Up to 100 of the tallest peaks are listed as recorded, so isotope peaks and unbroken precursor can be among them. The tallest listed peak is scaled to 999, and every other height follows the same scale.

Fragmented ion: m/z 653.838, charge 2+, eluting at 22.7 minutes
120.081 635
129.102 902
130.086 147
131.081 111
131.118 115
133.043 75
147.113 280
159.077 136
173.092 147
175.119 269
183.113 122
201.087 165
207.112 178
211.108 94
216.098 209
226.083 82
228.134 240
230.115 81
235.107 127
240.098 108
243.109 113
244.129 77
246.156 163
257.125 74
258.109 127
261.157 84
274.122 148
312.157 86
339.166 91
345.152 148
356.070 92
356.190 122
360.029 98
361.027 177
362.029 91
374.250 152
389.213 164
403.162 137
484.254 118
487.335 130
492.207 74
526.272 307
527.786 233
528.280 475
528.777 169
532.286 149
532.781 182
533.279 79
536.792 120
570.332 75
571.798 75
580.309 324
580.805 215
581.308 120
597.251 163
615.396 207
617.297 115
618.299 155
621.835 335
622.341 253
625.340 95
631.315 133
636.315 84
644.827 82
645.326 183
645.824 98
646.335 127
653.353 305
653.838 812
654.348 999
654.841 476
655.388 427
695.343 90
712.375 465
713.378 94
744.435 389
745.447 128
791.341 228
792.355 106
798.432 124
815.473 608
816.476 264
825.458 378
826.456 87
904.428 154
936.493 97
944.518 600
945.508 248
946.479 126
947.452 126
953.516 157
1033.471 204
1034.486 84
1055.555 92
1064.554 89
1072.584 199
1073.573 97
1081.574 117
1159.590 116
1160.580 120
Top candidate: FSQEAEQLKAR
Reliability: 99%
Also possible: n/a
Mods: none; Molecular formula: C56H91N17O19; Intensity explained: 36%; Backbone bonds with an ion: 10 of 10; Observed mass: 1305.661 Da
Peak labels:
* 653.838 = p++
* 120.081 = Imm-F
* 815.473 = y7
* 944.518 = y8
* 528.280 = y9-NH3++
* 744.435 = y6
* 580.309 = y10++
* 175.119 = y1
* 816.476 = y7 13C
* 527.786 = y9-H2O++
* 580.805 = y10++ 13C
* 615.396 = y5
* 1072.584 = y9
* 645.326 = p-NH3++
* 207.112 = a2
* 528.777 = y9-NH3++ 13C
* 246.156 = y2
* 374.250 = y3
* 345.152 = b3-H2O
* 487.335 = y4
* 235.107 = b2
* 536.792 = y9++
* 581.308 = y10++ 13C2
* 645.824 = p-NH3++ 13C
* 1055.555 = y9-NH3
* 644.827 = p-H2O++
* 571.798 = y10-NH3++
* 492.207 = b4

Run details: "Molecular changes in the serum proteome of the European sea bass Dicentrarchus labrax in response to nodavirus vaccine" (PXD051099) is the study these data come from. Source organism: Dicentrarchus labrax. Recorded for this sample: material: blood serum. enzyme=trypsin. MS used: Orbitrap Exploris 480.